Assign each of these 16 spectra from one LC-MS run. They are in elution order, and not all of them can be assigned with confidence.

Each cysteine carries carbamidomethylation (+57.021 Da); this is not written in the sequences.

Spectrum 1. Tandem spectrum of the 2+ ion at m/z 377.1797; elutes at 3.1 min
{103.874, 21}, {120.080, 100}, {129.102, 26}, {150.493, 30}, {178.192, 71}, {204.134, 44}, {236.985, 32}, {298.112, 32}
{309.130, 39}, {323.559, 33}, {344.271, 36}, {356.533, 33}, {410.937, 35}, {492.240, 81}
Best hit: GGFSETR
How sure: 0.55
Other candidates: anything else (0.45)
Peaks accounted for: {"y4": 492.24, "immonium F": 120.08}

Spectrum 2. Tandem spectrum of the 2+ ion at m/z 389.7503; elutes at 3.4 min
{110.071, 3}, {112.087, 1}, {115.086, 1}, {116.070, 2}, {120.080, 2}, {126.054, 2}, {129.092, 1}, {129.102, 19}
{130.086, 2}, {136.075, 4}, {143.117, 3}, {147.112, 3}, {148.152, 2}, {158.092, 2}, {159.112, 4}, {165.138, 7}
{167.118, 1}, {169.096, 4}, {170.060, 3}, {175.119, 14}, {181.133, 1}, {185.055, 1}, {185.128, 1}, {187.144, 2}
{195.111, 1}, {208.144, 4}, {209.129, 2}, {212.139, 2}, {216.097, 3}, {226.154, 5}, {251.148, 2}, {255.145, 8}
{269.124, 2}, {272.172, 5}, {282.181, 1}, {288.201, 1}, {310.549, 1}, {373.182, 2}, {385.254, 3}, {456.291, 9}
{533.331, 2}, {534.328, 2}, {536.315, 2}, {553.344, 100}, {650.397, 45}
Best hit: KPPALPR
How sure: 0.90
Other candidates: none found
PTMs: none
Monoisotopic mass: 777.4861 Da
Error: -0.1 ppm
Peaks accounted for: {"y1": 175.12, "y2": 272.17, "y3": 385.25, "y4": 456.29, "y5": 553.34, "y6": 650.40, "b2": 226.15, "y1-NH3": 158.09, "y2-NH3": 255.15, "y5-NH3": 536.32, "b2-H2O": 208.14, "b2-NH3": 209.13, "int PP-CO": 167.12, "int PA": 169.10, "int AL": 185.13, "int PP": 195.11, "int PAL": 282.18, "immonium R-NH3": 112.09}

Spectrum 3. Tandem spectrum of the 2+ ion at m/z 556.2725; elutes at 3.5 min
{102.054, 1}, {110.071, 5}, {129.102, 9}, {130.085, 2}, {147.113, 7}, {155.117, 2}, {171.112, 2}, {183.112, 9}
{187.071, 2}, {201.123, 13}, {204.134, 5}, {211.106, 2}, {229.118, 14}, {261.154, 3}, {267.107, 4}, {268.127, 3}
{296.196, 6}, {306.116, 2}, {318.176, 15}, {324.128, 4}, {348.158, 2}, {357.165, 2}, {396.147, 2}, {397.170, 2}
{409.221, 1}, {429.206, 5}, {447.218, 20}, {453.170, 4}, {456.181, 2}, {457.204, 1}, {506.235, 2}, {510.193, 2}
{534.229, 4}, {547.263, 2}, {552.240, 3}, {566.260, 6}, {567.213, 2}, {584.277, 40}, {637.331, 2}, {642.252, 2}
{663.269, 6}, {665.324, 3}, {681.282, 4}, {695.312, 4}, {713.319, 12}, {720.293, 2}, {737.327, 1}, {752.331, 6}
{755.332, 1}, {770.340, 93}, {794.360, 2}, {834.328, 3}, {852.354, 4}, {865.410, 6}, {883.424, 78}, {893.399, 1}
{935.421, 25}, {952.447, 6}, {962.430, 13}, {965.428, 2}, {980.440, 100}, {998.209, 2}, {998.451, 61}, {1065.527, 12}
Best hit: not identified

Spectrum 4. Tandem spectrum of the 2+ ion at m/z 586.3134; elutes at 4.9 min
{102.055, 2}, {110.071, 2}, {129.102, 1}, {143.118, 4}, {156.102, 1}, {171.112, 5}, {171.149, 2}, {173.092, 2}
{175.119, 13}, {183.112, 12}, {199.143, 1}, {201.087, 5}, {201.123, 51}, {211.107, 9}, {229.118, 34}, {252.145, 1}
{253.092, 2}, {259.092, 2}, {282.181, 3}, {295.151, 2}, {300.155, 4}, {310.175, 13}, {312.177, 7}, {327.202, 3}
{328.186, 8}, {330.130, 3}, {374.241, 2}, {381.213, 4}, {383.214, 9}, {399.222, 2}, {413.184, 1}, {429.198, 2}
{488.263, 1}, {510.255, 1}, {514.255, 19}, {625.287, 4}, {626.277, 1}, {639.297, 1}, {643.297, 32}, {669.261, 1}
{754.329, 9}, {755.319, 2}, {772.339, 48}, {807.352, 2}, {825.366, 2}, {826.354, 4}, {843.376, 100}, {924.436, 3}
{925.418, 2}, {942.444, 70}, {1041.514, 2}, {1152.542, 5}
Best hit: no peptide assigned

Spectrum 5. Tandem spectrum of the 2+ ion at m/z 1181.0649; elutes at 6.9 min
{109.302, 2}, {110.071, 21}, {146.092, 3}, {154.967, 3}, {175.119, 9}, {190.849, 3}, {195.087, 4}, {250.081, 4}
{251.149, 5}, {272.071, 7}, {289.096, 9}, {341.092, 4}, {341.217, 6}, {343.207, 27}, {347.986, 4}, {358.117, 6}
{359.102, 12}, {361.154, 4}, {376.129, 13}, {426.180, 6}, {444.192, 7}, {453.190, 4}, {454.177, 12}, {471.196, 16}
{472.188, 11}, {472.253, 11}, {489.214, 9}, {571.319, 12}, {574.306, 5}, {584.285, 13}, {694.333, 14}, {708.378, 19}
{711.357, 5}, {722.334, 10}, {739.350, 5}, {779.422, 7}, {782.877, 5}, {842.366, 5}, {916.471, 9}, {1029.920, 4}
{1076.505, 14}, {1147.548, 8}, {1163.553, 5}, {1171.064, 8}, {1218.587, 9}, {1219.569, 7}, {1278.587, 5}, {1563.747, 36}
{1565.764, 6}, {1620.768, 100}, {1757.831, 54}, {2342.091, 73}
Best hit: no peptide assigned
Some peaks fit a peptide that may have been co-isolated: QCSILHGPTFAACHAHVEPAR, charge 2, m/z 1180.06; its peaks: y1 175.12, b2 289.10, y3 343.21, b3 376.13, y4 472.25, b4 489.21, y5 571.32, y6 708.38, b6 739.35, y8 916.47, y9 1076.51, y10 1147.55, y11 1218.59, y14 1563.75, y15 1620.77, y16 1757.83

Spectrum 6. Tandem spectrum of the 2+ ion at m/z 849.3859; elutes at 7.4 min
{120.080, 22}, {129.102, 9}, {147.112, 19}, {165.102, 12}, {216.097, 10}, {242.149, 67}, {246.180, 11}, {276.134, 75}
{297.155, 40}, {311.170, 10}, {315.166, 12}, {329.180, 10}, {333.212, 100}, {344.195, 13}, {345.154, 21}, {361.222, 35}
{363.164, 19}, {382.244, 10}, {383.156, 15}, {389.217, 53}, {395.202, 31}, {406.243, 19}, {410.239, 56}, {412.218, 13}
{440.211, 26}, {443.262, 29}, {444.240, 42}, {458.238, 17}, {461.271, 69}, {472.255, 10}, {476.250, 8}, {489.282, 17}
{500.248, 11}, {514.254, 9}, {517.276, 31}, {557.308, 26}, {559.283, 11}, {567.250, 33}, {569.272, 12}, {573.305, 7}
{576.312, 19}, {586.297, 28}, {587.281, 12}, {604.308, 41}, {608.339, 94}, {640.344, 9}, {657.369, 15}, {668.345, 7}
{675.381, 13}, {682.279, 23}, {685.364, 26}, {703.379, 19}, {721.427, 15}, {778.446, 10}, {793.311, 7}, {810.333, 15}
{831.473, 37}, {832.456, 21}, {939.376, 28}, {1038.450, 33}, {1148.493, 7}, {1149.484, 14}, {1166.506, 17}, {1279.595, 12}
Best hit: not identified

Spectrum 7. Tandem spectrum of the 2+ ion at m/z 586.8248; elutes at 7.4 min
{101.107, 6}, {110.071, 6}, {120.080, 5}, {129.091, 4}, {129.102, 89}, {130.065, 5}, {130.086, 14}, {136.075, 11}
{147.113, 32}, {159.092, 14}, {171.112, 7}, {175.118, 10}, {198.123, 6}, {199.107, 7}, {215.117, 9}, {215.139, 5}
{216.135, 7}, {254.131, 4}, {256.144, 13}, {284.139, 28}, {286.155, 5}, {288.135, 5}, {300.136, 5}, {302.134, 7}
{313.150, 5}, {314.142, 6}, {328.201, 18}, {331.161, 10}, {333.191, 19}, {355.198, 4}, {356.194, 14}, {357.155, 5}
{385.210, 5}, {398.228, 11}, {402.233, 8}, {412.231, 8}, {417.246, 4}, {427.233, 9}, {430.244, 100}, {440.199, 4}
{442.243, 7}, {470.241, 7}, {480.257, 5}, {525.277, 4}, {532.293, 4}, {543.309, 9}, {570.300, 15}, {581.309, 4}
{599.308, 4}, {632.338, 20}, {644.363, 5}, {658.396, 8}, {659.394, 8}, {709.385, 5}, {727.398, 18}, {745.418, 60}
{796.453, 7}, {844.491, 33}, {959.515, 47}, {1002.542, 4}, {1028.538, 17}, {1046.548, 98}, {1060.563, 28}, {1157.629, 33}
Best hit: no reliable match

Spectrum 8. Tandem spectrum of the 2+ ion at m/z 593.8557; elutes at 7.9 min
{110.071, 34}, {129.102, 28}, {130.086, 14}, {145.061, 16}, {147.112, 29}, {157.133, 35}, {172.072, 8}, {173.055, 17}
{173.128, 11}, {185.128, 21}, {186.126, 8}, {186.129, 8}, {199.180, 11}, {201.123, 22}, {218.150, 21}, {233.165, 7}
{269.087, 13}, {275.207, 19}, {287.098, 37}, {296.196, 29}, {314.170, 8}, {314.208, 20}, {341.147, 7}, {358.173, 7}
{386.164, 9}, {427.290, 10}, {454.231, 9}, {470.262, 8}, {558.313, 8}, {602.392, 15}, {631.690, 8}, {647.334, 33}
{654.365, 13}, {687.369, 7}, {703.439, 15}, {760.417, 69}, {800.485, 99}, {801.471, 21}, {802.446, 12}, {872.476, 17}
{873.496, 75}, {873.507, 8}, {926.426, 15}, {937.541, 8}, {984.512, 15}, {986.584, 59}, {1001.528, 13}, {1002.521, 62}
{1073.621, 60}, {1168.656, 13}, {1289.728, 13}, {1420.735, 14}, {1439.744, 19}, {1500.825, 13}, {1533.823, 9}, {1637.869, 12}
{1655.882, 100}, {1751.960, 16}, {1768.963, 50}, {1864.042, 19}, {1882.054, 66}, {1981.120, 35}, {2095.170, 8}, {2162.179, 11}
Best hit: SILLTEQALAK
How sure: 0.85
Other candidates: anything else (0.15)
PTMs: none
Monoisotopic mass: 1185.6969 Da
Error: -0.0 ppm
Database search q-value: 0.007
Peaks accounted for: {"y1": 147.11, "y2": 218.15, "y7": 760.42, "y8": 873.51, "y9": 986.58, "b2": 201.12, "b3": 314.21, "b4": 427.29, "y1-H2O": 129.10, "y1-NH3": 130.09, "b3-H2O": 296.20, "a2": 173.13}

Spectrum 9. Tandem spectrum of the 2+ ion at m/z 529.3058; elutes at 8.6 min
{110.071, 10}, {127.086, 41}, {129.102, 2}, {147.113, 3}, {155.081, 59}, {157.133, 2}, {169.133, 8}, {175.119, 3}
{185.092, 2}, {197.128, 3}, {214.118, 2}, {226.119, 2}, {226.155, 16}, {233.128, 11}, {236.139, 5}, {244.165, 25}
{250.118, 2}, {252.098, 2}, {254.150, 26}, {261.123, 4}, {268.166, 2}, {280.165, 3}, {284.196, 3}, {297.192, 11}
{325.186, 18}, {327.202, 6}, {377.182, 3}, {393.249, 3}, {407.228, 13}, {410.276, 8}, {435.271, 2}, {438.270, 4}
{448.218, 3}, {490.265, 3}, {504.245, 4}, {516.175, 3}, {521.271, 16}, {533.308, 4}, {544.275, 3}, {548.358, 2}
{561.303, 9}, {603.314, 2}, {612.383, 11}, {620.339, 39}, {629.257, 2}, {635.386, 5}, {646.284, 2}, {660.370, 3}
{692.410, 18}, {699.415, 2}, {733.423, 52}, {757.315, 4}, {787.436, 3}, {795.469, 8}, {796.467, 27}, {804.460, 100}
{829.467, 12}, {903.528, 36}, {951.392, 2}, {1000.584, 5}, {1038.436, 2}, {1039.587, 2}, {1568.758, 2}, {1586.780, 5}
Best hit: not identified

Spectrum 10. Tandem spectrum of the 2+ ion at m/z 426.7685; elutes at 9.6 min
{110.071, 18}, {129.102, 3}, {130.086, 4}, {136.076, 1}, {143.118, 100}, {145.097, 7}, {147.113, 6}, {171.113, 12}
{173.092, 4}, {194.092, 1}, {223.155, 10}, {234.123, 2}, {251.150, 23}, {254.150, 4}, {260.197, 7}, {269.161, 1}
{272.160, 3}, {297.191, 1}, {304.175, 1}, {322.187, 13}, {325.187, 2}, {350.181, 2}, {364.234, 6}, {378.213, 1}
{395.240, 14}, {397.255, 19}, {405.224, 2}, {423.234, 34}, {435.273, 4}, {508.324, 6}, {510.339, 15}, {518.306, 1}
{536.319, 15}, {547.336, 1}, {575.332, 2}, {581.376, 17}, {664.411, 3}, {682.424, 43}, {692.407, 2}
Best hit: no reliable match

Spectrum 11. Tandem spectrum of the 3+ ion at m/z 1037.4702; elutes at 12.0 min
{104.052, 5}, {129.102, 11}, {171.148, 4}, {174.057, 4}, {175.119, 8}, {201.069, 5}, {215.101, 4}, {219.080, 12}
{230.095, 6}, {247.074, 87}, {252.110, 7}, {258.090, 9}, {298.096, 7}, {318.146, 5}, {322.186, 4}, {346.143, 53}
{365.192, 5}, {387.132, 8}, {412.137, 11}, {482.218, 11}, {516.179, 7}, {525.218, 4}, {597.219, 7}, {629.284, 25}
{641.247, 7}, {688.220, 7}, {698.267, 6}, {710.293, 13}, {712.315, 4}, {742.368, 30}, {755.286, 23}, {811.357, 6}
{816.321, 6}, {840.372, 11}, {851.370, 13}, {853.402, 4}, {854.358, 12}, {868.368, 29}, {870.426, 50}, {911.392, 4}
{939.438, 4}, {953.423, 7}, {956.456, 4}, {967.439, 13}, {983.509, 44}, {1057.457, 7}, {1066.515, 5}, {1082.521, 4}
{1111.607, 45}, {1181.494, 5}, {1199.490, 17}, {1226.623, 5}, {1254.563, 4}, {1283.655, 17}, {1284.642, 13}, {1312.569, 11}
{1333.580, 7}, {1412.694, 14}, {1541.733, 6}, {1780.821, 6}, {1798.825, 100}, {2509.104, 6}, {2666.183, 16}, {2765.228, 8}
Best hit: MDVVGTGQCHNIPCEEGDKLQLFCFR
How sure: 0.99
Other candidates: none found
PTMs: only the fixed ones
Monoisotopic mass: 3109.3878 Da
Error: +0.3 ppm
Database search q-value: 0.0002
Peaks accounted for: {"y1": 175.12, "y2": 322.19, "y3": 482.22, "y4": 629.28, "y5": 742.37, "y6": 870.43, "y7": 983.51, "y8": 1111.61, "y9": 1226.62, "y10": 1283.66, "y11": 1412.69, "y12": 1541.73, "y14": 1798.83, "y15++": 956.46, "y20++": 1254.56, "y22": 2666.18, "y23": 2765.23, "b2": 247.07, "b3": 346.14, "b11": 1199.49, "b12": 1312.57, "y6-NH3": 853.40, "y14-H2O": 1780.82, "a2": 219.08, "a3": 318.15, "int DV": 215.10, "int PC-CO": 230.10, "int HN": 252.11, "int PC": 258.09, "int CH": 298.10, "int HNI": 365.19, "int PCE": 387.13, "int CHN": 412.14, "int PCEEGD": 688.22, "immonium M": 104.05}

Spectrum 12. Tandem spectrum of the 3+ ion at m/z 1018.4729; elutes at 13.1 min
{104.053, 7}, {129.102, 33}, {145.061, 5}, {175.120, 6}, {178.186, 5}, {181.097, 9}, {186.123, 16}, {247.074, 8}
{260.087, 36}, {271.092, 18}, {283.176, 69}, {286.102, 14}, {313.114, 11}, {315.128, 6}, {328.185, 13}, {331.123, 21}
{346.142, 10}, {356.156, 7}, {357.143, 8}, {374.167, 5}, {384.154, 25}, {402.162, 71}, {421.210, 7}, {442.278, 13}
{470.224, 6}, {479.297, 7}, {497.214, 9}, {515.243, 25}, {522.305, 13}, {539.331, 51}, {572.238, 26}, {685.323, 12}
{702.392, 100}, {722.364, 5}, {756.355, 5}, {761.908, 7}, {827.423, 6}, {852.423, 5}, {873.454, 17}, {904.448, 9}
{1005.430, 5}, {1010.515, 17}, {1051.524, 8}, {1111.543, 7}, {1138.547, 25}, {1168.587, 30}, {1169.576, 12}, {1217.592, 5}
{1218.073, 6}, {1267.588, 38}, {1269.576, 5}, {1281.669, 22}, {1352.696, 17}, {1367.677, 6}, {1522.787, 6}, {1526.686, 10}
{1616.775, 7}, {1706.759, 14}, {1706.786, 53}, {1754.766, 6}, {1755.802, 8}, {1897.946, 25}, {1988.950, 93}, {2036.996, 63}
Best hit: not identified

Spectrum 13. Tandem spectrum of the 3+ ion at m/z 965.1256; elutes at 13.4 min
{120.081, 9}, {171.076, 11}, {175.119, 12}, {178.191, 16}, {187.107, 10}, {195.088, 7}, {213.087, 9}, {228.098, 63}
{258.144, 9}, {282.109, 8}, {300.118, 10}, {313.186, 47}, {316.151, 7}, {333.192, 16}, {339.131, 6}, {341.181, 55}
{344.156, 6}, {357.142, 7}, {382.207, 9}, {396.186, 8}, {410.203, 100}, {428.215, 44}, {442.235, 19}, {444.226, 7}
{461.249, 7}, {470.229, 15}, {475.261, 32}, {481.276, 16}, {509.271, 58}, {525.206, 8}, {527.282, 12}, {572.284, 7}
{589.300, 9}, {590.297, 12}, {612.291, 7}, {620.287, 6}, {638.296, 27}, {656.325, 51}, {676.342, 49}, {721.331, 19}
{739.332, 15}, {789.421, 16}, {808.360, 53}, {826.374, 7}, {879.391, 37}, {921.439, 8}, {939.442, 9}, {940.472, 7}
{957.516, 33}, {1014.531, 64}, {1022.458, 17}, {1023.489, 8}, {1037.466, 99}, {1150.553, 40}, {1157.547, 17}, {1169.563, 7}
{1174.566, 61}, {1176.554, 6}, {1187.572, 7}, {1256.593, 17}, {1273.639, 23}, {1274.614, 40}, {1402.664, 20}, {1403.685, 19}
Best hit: GHTDNITSLTFSPDSGLIASASMDNSVR
How sure: 0.99
Other candidates: none found
PTMs: none
Monoisotopic mass: 2892.3560 Da
Error: -0.3 ppm
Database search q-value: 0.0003
Peaks accounted for: {"y1": 175.12, "y4": 475.26, "y5": 590.30, "y6": 721.33, "y7": 808.36, "y8": 879.39, "y10": 1037.47, "y11": 1150.55, "b2": 195.09, "b5": 525.21, "b6": 638.30, "b7": 739.33, "b8": 826.37, "b9": 939.44, "b9++": 470.23, "b11": 1187.57, "b12": 1274.61, "y5-H2O": 572.28, "y23-NH3++": 1176.55, "b6-H2O": 620.29, "b9-H2O": 921.44, "b10-NH3": 1023.49, "b11-H2O": 1169.56, "b12-H2O": 1256.59, "int SGL": 258.14, "int SPD-H2O": 282.11, "int SPD": 300.12, "int PDSG": 357.14, "immonium F": 120.08}

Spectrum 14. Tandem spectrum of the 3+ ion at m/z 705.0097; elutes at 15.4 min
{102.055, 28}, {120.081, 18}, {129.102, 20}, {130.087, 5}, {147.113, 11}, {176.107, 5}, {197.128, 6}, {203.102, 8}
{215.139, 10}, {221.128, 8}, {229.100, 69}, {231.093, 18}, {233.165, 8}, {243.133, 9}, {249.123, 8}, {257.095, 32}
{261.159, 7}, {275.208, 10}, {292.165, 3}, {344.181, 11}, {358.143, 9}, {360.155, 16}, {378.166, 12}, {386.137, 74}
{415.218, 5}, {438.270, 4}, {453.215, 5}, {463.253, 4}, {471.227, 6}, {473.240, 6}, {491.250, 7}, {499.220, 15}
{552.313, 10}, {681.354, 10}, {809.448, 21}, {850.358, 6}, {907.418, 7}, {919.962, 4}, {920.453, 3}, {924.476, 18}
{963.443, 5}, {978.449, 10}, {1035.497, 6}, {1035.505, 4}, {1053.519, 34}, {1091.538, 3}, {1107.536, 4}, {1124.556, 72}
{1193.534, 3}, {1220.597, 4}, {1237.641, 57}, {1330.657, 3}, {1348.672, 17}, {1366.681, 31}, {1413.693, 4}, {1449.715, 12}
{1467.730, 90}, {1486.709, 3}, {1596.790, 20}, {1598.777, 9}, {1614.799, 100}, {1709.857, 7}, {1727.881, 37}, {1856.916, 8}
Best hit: not identified

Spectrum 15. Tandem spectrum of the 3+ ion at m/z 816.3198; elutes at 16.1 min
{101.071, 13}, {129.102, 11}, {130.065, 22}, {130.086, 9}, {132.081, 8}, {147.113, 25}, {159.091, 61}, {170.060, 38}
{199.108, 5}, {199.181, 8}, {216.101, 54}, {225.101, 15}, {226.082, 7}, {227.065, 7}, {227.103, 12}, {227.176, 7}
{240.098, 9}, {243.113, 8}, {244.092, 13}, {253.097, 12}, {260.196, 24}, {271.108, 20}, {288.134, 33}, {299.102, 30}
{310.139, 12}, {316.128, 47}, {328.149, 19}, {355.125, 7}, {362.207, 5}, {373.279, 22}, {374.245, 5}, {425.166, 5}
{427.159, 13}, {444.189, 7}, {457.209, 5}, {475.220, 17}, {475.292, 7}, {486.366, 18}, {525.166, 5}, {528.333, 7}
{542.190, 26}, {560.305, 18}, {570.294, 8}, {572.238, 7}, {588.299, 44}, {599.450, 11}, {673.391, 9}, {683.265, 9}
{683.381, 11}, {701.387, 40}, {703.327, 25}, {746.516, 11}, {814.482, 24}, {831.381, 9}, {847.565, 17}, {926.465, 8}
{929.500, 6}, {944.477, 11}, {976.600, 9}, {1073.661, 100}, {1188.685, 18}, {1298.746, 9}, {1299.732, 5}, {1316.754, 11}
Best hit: not identified

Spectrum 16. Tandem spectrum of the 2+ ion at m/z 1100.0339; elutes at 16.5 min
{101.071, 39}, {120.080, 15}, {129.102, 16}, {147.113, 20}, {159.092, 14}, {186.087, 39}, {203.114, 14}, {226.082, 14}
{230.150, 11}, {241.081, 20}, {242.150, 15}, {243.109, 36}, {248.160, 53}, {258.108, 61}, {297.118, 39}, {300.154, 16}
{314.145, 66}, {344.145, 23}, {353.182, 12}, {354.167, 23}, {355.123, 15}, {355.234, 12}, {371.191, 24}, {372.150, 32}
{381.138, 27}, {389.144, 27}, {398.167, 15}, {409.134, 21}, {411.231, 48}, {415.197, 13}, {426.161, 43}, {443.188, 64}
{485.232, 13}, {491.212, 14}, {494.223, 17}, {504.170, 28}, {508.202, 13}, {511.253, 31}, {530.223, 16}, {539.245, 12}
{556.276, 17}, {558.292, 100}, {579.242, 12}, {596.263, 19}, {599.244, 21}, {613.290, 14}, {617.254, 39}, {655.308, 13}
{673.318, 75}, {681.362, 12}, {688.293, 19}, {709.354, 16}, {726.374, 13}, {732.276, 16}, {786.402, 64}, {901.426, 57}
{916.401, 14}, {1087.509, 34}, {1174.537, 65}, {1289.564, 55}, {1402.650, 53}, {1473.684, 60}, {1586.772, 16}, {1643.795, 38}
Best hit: ANQELGLALDSWDLDFYTK
How sure: 0.99
Other candidates: none found
PTMs: none
Monoisotopic mass: 2198.0532 Da
Error: +0.0 ppm
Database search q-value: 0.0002
Peaks accounted for: {"y1": 147.11, "y2": 248.16, "y4": 558.29, "y5": 673.32, "y6": 786.40, "y7": 901.43, "y8": 1087.51, "y9": 1174.54, "y10": 1289.56, "y11": 1402.65, "y12": 1473.68, "y13": 1586.77, "y14": 1643.80, "b2": 186.09, "b3": 314.15, "b4": 443.19, "b5": 556.28, "b6": 613.29, "b7": 726.37, "y1-H2O": 129.10, "y2-H2O": 230.15, "y5-H2O": 655.31, "b3-NH3": 297.12, "b4-NH3": 426.16, "b5-NH3": 539.25, "b6-NH3": 596.26, "b7-NH3": 709.35, "int GLA": 242.15, "int NQ": 243.11, "int QE": 258.11, "int ELG": 300.15, "int DLD": 344.15, "int QEL-H2O": 353.18, "int LGLA": 355.23, "int QEL": 371.19, "int NQE": 372.15, "int DSW": 389.14, "int WDL": 415.20, "int NQEL": 485.23, "int DLDF": 491.21, "int DSWD": 504.17, "int WDLD": 530.22, "immonium Q": 101.07, "immonium F": 120.08, "immonium W": 159.09}

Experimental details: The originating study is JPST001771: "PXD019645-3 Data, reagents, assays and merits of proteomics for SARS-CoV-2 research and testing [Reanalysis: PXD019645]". Sample details: material: cells. enzyme=trypsin. Run on Orbitrap Fusion Lumos.